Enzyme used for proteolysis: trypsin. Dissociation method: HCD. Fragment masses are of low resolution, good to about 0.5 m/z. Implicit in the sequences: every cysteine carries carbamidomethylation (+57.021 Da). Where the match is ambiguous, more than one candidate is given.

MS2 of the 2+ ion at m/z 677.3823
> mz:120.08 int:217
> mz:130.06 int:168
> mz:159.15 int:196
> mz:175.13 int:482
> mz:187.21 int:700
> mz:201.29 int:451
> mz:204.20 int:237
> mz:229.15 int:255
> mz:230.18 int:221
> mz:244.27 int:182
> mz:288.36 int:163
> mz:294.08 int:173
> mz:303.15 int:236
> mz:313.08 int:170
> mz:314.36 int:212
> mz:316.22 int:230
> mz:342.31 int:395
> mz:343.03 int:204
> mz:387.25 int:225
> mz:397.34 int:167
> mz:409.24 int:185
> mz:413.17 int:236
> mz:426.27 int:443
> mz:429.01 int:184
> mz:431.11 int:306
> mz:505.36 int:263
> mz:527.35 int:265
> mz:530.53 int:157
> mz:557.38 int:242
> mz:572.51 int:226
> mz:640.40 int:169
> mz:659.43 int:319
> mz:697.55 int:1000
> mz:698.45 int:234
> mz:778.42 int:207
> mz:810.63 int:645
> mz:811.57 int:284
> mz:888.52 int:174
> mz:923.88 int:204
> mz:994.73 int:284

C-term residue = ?
Arginine, R.

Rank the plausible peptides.
  EVMALLGLTPGPR (secure)

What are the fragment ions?
175.13: y1
201.29: a2
229.15: b2
342.31: b3-18
409.24: y4-17
413.17: b4-18
426.27: y4
431.11: b4
527.35: y5
640.40: y6
697.55: y7
698.45: y7 M+1
810.63: y8
811.57: y8 M+1
994.73: y10

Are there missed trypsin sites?
No missed sites.

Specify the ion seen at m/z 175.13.
The ion at m/z 175.13 is y1, corresponding to the last residue (R), charge 1+.

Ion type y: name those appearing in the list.
y1, y4, y5, y6, y7, y8 and y10.